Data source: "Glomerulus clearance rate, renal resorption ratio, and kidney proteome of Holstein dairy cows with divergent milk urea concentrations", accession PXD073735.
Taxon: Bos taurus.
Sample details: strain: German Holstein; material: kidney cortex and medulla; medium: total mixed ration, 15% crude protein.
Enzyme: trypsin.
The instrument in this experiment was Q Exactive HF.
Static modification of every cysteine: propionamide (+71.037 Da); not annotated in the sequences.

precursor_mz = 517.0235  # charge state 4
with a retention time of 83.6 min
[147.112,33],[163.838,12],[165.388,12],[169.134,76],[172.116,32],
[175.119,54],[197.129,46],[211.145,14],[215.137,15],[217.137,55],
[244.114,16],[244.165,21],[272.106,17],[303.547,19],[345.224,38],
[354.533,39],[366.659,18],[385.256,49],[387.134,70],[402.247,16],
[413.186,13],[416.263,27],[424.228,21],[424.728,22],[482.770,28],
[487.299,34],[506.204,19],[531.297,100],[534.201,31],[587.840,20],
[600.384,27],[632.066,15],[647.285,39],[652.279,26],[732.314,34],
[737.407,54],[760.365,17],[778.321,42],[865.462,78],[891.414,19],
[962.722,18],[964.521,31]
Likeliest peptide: MIPCDFLIPVQSQHPIR
Match confidence: 99%
Lower-ranked matches: none
Mass error: +0.0 ppm
Matched intensity: 69%
Bond coverage: 8 of 16
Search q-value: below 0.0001
Observed mass: 2064.065 Da
Order not shown by the fragments: M1-F6, S12-H14, P15-I16
Fragment matches:
169.13  internal-PV-CO
175.12  y1
197.13  internal-PV
211.15  internal-IP
217.14  a2
244.11  internal-PC-CO
272.11  internal-PC
354.53  y9^3+
385.26  y3
387.13  internal-PCD
424.23  y7-H2O^2+
424.73  y7-NH3^2+
482.77  y8^2+
531.30  y9^2+
534.20  internal-PCDF
587.84  y10^2+
647.29  internal-PCDFL
737.41  y6
760.37  internal-PCDFLI
778.32  b6
865.46  y7
891.41  b7
964.52  y8